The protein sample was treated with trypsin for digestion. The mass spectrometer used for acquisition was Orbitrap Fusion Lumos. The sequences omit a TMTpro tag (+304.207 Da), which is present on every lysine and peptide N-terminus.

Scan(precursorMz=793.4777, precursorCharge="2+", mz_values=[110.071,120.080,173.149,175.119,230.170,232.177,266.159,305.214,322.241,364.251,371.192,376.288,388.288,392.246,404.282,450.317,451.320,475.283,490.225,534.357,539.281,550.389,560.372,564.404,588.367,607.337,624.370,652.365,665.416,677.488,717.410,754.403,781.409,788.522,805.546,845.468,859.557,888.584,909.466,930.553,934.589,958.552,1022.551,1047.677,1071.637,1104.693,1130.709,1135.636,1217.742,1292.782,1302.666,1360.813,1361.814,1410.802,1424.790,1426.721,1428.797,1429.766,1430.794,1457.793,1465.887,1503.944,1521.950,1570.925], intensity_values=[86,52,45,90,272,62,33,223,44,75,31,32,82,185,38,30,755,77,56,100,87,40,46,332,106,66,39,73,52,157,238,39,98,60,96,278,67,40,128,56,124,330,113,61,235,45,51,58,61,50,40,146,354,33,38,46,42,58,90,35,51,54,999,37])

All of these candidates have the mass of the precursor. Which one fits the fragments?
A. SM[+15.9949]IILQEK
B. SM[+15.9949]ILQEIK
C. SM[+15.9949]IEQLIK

C - SM[+15.9949]IEQLIK.

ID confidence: very high, 99%
Assigned peaks: intact tag = 305.214, a1 = 364.251, IEQ internal = 371.192, b1 = 392.246, y1 = 451.320, b2-CH4SO = 475.283, b2 = 539.281, y2 = 564.404, b3-CH4SO = 588.367, a3 = 624.370, b3 = 652.365, y3 = 677.488, b4-CH4SO = 717.410, b4 = 781.409, y4-NH3 = 788.522, y4 = 805.546, b5-CH4SO = 845.468, b5 = 909.466, y5 = 934.589, b6-CH4SO = 958.552, b6 = 1022.551, y6 = 1047.677, b7-CH4SO = 1071.637, y7-CH4SO = 1130.709, b7 = 1135.636